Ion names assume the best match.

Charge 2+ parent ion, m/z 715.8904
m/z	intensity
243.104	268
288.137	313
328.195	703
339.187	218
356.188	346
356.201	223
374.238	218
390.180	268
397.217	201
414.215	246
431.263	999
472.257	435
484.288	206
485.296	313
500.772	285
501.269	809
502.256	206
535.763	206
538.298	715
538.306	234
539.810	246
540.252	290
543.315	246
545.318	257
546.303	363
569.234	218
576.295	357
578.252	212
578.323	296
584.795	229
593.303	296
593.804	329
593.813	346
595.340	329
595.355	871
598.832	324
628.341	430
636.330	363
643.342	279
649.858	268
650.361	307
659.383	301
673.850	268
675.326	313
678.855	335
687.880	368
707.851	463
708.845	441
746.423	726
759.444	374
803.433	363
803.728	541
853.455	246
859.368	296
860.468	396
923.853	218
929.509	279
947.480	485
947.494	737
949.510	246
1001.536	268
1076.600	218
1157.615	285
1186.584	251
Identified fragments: 243.104 b3 | 328.195 a4 | 356.188 b4 | 374.238 y3 | 431.263 y4 | 484.288 b5 | 500.772 b11(2+) | 538.298 y11(2+) | 578.323 y5 | 584.795 b13-NH3(2+) | 593.303 b13(2+) | 593.804 b13(2+)+i | 628.341 b7 | 649.858 y13-H2O(2+) | 650.361 y13-NH3(2+) | 678.855 y14-NH3(2+) | 746.423 y7 | 803.433 y8 | 853.455 b10 | 860.468 y9 | 947.494 y10
Proposed sequence: GGQLKSGGPAFGQVK
Confidence in the match: 0.99
Could also be: none found
Elemental formula: C63H103N19O19
Bond coverage: 10 of 14
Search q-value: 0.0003
Measured neutral mass: 1429.766 Da
Residues the ladder does not order: G1-Q3, P9-A10, V14-K15

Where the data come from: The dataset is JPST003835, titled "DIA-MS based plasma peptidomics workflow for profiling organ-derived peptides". Sample origin: Mus musculus. Recorded for this sample: material: muscle; extract: endogenous peptide extract. Prep note: protease digestion skipped. The measurements were made on timsTOF HT.